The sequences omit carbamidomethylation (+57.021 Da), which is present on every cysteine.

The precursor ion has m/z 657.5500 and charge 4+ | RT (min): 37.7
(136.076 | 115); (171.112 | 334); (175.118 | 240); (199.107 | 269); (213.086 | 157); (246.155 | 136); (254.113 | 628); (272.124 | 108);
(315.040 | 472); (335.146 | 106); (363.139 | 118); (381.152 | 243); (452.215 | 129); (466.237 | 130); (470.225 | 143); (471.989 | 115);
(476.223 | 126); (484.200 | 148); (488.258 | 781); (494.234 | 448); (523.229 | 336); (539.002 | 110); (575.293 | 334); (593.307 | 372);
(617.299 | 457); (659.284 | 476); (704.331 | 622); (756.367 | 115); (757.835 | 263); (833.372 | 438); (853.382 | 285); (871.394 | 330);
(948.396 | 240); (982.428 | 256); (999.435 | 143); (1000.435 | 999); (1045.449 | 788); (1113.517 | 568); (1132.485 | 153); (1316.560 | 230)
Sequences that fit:
* EGGHIVYDQ(deam)LPTPSSPDESENQAR [0.99]
Calculated mass: 2626.1783 Da
Cleavages seen: 17 of 23
Taxon: Homo sapiens
Precursor neutral mass: 2626.171 Da
Ion assignments: y1 (175.118) | y2 (246.155) | y4 (488.258) | y5 (617.299) | y6 (704.331) | y7 (833.372) | y8 (948.396) | y9 (1045.449) | y9^2 (523.229) | y10 (1132.485) | y12 (1316.560) | y14^2 (757.835) | b4 (381.152) | b5 (494.234) | b6 (593.307) | b7 (756.367) | b8 (871.394) | b9 (1000.435) | b10 (1113.517) | b4-H2O (363.139) | b5-H2O (476.223) | b6-H2O (575.293) | b8-H2O (853.382) | b9-H2O (982.428) | a5 (466.237) | PT-CO internal (171.112) | PT internal (199.107) | PD internal (213.086) | PSS-H2O internal (254.113) | PSS internal (272.124) | PTPSS internal (470.225) | PSSPD internal (484.200) | Imm-Y (136.076)

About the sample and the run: This sample is of Homo sapiens origin. Digestion was done with trypsin. Note that fragmentation was by HCD.